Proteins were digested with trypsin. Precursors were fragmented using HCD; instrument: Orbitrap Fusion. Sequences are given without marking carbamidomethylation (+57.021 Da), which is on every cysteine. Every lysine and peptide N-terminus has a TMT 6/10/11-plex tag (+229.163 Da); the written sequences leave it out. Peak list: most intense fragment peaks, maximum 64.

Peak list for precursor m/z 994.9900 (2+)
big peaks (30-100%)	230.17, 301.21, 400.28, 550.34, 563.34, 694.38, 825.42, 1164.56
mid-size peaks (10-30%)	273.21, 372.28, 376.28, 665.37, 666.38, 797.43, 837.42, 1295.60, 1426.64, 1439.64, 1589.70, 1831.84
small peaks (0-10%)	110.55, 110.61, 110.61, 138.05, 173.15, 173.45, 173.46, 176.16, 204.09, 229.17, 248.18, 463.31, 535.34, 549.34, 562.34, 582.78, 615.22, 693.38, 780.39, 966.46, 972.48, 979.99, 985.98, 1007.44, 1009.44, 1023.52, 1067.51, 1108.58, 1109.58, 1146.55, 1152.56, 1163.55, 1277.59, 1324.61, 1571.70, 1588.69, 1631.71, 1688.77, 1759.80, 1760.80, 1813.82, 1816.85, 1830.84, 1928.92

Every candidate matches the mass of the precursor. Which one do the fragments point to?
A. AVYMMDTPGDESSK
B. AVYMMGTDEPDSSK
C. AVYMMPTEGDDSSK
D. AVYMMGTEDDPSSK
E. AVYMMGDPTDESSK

Candidate C: AVYMMPTEGDDSSK.

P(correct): 99%
Peak identities:
cleaved tag: 230.17
a1+: 273.21
b1+: 301.21
a2+: 372.28
y1+: 376.28
b2+: 400.28
y2+: 463.31
a3+: 535.34
y3+: 550.34
b3+: 563.34
y9++: 582.78
internal PTEGDD: 615.22
y4+: 665.37
a4+: 666.38
b4+: 694.38
y5+: 780.39
a5+: 797.43
b5+: 825.42
y6+: 837.42
y7+: 966.46
precursor-H2O++: 985.98
b7+: 1023.52
y8+: 1067.51
y9-H2O+: 1146.55
b8+: 1152.56
y9+: 1164.56
y10-H2O+: 1277.59
y10+: 1295.60
b10+: 1324.61
y11+: 1426.64
b11+: 1439.64
y12-H2O+: 1571.70
y12+: 1589.70
y13+: 1688.77